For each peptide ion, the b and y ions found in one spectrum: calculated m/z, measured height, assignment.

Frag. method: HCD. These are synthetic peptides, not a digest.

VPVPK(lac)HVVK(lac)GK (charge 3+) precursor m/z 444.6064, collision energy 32
(147.113;0.503) y_1
(197.128;0.528) b_2
(204.134;0.145) y_2
(297.186;0.006) b_5^2+
(365.716;0.047) b_6^2+
(370.227;0.058) y_6^2+
(404.250;0.098) y_3
(415.250;0.007) b_7^2+
(470.285;0.084) y_7^2+
(503.319;0.071) y_4
(518.811;1.000) y_8^2+
(568.345;0.081) y_9^2+
(602.387;0.114) y_5
(616.872;0.142) y_10^2+
(730.425;0.030) b_6
(739.446;0.120) y_6
(829.493;0.007) b_7
(939.562;0.017) y_7
(1036.615;0.138) y_8

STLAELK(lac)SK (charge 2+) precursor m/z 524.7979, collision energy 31
(147.113;0.474) y_1
(189.087;0.551) b_2
(234.145;0.420) y_2
(274.176;0.019) y_4^2+
(302.171;0.193) b_3
(373.208;0.068) b_4
(374.216;0.006) y_6^2+
(408.229;0.006) b_7^2+
(430.758;0.039) y_7^2+
(434.261;0.330) y_3
(481.282;0.034) y_8^2+
(502.251;0.036) b_5
(547.345;0.217) y_4
(676.388;0.651) y_5
(747.425;1.000) y_6
(860.509;0.678) y_7
(902.483;0.004) b_8

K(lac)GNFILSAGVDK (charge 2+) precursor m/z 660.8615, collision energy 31
(147.113;0.480) y_1
(258.145;0.590) b_2
(262.140;0.468) y_2
(361.208;0.048) y_3
(372.188;0.700) b_3
(418.230;0.374) y_4
(452.250;0.011) b_8^2+
(489.267;0.403) y_5
(519.256;0.506) b_4
(576.299;0.723) y_6
(632.340;0.096) b_5
(689.383;1.000) y_7
(745.424;0.041) b_6
(802.467;0.532) y_8
(949.535;0.414) y_9
(960.515;0.031) b_9
(1063.578;0.299) y_10
(1120.600;0.269) y_11

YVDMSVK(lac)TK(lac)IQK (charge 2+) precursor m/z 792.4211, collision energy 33
(147.113;0.229) y_1
(263.139;0.424) b_2
(275.171;0.160) y_2
(378.166;1.000) b_3
(388.255;0.257) y_3
(588.372;0.309) y_4
(689.419;0.396) y_5
(889.535;0.409) y_6
(988.604;0.158) y_7
(1075.636;0.349) y_8
(1206.676;0.067) y_9
(1321.703;0.166) y_10

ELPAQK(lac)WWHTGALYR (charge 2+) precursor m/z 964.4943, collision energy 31
(175.119;0.458) y_1
(243.134;0.177) b_2
(338.182;0.100) y_2
(340.187;0.049) b_3
(409.219;0.041) y_7^2+
(451.266;0.096) y_3
(463.243;0.016) b_7^2+
(522.303;0.089) y_4
(539.282;0.086) b_5
(556.282;0.032) b_8^2+
(579.325;0.341) y_5
(595.299;0.082) y_9^2+
(680.373;0.353) y_6
(739.398;0.016) b_6
(759.386;0.043) y_11^2+
(794.905;0.027) y_12^2+
(795.907;0.054) b_13^2+
(817.432;0.720) y_7
(843.431;1.000) y_13^2+
(899.973;0.024) y_14^2+
(925.478;0.010) b_7
(1003.511;0.622) y_8
(1111.557;0.051) b_8
(1189.590;0.543) y_9
(1248.616;0.016) b_9
(1349.664;0.006) b_10
(1389.706;0.219) y_10
(1477.722;0.009) b_12
(1517.765;0.124) y_11
(1588.802;0.072) y_12
(1685.855;0.121) y_13

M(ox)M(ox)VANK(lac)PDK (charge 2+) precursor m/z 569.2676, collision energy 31
(147.113;0.301) y_1
(262.140;0.106) y_2
(295.078;0.500) b_2
(359.193;0.882) y_3
(394.146;0.185) b_3
(422.232;0.022) y_7^2+
(465.184;0.031) b_4
(495.750;0.036) y_8^2+
(559.309;0.155) y_4
(579.227;0.029) b_5
(673.352;0.218) y_5
(744.389;0.834) y_6
(843.457;1.000) y_7
(990.492;0.040) y_8

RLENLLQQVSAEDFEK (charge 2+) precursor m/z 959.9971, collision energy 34
(147.113;0.519) y_1
(276.155;0.313) y_2
(399.235;0.100) b_3
(423.224;0.556) y_3
(498.285;0.102) b_8^2+
(513.278;0.081) b_4
(538.251;0.328) y_4
(547.819;0.055) b_9^2+
(591.336;0.071) b_10^2+
(626.362;0.232) b_5
(667.293;0.167) y_5
(738.330;0.195) y_6
(739.446;0.561) b_6
(825.362;0.462) y_7
(867.505;0.485) b_7
(924.431;0.170) y_8
(995.563;0.477) b_8
(1052.490;0.100) y_9
(1094.632;0.496) b_9
(1180.548;0.045) y_10
(1181.664;0.254) b_10
(1252.701;0.243) b_11
(1293.632;0.043) y_11
(1381.743;0.370) b_12
(1496.770;1.000) b_13
(1643.839;0.174) b_14
(1772.881;0.244) b_15